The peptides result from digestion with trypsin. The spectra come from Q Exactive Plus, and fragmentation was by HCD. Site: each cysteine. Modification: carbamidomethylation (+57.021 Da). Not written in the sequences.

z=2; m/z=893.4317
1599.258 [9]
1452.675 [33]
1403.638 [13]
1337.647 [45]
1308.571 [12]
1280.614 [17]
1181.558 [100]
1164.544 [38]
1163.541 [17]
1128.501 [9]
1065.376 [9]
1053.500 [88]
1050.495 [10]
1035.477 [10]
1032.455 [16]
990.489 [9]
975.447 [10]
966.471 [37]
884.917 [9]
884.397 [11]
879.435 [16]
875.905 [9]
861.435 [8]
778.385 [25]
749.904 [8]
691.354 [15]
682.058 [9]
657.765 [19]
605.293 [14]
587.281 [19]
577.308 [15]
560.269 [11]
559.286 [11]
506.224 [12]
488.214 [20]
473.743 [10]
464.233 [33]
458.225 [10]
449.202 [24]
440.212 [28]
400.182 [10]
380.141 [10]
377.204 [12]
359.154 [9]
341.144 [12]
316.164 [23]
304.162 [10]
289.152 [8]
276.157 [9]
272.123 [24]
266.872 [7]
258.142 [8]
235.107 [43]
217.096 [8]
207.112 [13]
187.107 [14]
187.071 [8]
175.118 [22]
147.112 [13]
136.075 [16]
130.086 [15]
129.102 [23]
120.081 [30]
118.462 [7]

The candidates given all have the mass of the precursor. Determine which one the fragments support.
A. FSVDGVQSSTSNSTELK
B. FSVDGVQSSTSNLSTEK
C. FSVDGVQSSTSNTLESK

Which one? B, FSVDGVQSSTSNLSTEK.

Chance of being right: 99%
Fragment matches: {"Imm-F": 120.081, "y1-18": 129.102, "y1-17": 130.086, "y1": 147.112, "internal SV": 187.107, "a2": 207.112, "b2-18": 217.096, "b2": 235.107, "y2-18": 258.142, "internal VDG": 272.123, "y2": 276.157, "b3-18": 316.164, "internal SVDG": 359.154, "y3": 377.204, "internal DGVQ": 400.182, "b4": 449.202, "y4": 464.233, "b5-18": 488.214, "b5": 506.224, "y5": 577.308, "b6-18": 587.281, "b6": 605.293, "y6": 691.354, "y7": 778.385, "y8-18": 861.435, "y8": 879.435, "parent-17^2": 884.917, "y9": 966.471, "y10-18": 1035.477, "y10": 1053.500, "y11-18": 1163.541, "y11-17": 1164.544, "y11": 1181.558, "y12": 1280.614, "y13": 1337.647, "y14": 1452.675}